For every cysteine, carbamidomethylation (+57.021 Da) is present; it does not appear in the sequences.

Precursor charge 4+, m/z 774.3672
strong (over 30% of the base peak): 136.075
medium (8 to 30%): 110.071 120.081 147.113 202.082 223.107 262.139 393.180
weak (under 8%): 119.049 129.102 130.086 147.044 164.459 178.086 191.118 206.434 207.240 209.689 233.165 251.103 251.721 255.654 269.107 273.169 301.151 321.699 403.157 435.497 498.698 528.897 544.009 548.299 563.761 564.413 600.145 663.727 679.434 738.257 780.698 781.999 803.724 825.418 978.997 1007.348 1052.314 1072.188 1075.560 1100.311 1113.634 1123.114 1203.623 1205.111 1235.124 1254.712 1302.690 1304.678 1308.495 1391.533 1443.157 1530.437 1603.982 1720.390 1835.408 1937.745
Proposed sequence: YSNSNVIMHETSQYHVQHLATFIMDK with an M+1 precursor - 70% / YSNSN(+0.98)VIMHETSQYHVQHLATFIMDK - 10% / YSN(+0.98)SNVIMHETSQYHVQHLATFIMDK - 5%
Source protein: Epidermal growth factor receptor kinase substrate 8-like protein 2 (EPS8L2, Q9H6S3) | Residues: 39-64 | Species: Homo sapiens | Precursor neutral mass: 3093.440 Da (M+1 peak)
Peak labels for the first candidate:
110.071: imm. H
120.081: imm. F
129.102: y1-H2O
130.086: y1-NH3
136.075: imm. Y
147.113: y1
202.082: internal SN
223.107: a2
251.103: b2
262.139: y2
269.107: internal MH
301.151: internal SNV
393.180: y3
403.157: internal SNSN
780.698: b20+++
825.418: y7
1075.560: y9
1203.623: y10
1302.690: y11

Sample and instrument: Source organism: Homo sapiens. The sample: clinical group: histologically normal; time: adult; material: liver; extract: basic reversed-phase peptide fractionation; method: basic reversed-phase fractionation, LTQ Orbitrap Elite; fraction: 14. The enzyme used for digestion was trypsin. Peptide fragmentation: HCD.